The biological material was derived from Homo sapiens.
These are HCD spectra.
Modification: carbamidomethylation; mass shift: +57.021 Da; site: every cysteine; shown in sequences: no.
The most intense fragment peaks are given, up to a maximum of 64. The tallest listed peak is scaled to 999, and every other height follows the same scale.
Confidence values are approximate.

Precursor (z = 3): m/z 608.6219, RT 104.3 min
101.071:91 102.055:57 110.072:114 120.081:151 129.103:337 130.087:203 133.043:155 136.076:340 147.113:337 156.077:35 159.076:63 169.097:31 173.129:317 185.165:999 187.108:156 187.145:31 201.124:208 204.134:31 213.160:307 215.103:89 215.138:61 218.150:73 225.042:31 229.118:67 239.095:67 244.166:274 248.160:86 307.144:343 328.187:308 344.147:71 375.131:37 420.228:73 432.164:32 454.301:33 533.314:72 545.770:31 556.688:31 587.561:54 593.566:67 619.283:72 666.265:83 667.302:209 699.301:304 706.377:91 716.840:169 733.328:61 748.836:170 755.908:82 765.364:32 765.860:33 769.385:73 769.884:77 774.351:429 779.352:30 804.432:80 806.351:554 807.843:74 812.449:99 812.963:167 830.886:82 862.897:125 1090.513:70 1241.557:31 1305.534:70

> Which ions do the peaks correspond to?
147.113 y1; 307.144 y2; 420.228 y3; 533.314 y4; 545.770 y10²⁺; 619.283 y11²⁺; 699.301 y12²⁺; 748.836 y13²⁺; 806.351 y14²⁺; 862.897 y15²⁺; 213.160 b2; 328.187 b3; 129.103 y1-H2O; 130.087 y1-NH3; 667.302 y12-CH4SO²⁺; 716.840 y13-CH4SO²⁺; 774.351 y14-CH4SO²⁺; 185.165 a2; 187.108 internal DV-CO; 201.124 internal LD-CO; 215.103 internal DV; 229.118 internal LD; 375.131 internal DVC; 133.043 C(cam) immonium

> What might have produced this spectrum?
VLDVCM[Oxidation]GGGDRDILCK (confidence 99%)

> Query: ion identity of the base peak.
The peak at m/z 185.165 belongs to a2, i.e. the first 2 residues (VL), charge 1+, minus CO.